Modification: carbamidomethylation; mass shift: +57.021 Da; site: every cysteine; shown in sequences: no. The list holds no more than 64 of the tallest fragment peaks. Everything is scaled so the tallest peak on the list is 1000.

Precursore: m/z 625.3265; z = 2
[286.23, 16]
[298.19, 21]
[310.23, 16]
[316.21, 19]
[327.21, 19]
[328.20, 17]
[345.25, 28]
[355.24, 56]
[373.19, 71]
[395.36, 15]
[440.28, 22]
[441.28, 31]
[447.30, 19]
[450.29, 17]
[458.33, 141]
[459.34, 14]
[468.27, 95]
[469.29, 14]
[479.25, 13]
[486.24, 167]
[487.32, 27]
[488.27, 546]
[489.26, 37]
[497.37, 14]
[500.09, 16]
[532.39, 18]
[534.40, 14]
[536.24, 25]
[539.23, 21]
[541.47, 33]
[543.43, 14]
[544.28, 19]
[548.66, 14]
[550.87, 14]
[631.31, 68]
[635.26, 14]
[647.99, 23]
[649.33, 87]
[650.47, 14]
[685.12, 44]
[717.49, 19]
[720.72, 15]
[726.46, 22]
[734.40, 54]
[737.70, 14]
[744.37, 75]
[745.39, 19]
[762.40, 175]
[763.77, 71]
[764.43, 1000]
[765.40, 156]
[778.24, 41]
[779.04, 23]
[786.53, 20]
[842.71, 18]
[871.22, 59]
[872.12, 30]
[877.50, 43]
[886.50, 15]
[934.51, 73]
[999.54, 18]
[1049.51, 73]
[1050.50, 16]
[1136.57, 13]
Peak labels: y4 (488.27) | y6 (764.43) | y7 (877.50) | y8 (934.51) | y9 (1049.51) | b5 (486.24) | b6 (649.33) | b7 (762.40) | b3-H2O (298.19) | b4-H2O (355.24) | b5-H2O (468.27) | b6-H2O (631.31) | b7-H2O (744.37) | a4 (345.25) | a5 (458.33) | a7 (734.40) | b5-H2O isotope (469.29) | b5 isotope (487.32) | y4 isotope (489.26) | b6 isotope (650.47) | b7-H2O isotope (745.39) | y6 isotope (765.40) | y9 isotope (1050.50)
Top hit: LSDGIYLPTDR - 99%
Modified residues: none; Molecular formula: C55H88N14O19; Calculated monoisotopic mass: 1248.6350 Da; Precursor error: +2.7 ppm; Bond coverage: 6 of 10; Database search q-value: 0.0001; Observed mass: 1248.638 Da; Order taken from the database: L1-S2, P8-R11

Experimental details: Conditions of this sample: organism: Bdellovibrio bacteriovorus; material: cells; extract: sucrose gradient top fraction (soluble cytosolic proteins); method: LTQ Orbitrap Velos, CID, 120 min stepped gradient. Proteins were proteolysed with trypsin. The spectra were recorded with CID fragmentation. Low-resolution MS/MS; allow 0.5 m/z on fragment masses.